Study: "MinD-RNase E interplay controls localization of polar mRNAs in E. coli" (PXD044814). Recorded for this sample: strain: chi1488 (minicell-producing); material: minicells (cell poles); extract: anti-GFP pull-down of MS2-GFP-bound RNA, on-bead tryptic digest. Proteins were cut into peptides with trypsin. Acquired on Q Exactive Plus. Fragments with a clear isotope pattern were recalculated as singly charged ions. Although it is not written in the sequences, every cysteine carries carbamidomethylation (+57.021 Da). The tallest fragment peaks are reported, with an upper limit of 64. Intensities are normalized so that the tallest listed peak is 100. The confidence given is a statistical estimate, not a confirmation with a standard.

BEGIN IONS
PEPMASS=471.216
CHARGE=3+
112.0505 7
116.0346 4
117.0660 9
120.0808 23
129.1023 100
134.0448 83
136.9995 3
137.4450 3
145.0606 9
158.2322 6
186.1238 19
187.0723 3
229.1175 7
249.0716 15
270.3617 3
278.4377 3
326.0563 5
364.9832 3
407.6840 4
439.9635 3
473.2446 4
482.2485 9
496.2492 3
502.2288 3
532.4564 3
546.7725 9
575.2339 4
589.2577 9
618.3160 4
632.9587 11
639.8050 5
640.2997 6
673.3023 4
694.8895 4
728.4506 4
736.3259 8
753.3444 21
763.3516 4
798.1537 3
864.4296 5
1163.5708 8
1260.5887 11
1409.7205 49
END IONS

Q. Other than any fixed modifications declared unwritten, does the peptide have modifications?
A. Nope.

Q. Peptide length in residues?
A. 14 residues in total.

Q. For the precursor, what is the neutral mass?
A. From (m/z − 1.00728) × 3 we get 1410.626 Da.

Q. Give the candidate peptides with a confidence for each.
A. SGGKSGDFKVEADD
Certainty: very high
Next best: n/a

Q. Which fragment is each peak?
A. 116.03 = y1-H2O, 117.07 = a2, 120.08 = immonium F, 134.04 = y1, 145.06 = b2, 186.12 = int. GK, 187.07 = int. AD, 229.12 = int. VE, 249.07 = y2, 473.24 = b10-H2O 2+, 482.25 = b10 2+, 546.77 = b11 2+, 589.26 = b7, 639.81 = b13 2+, 736.33 = b8, 864.43 = b9, 1163.57 = b12, 1260.59 = b13-H2O

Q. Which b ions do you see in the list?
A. b2, b7, b8, b9, b10, b11, b12 and b13.

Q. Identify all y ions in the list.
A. y1 and y2.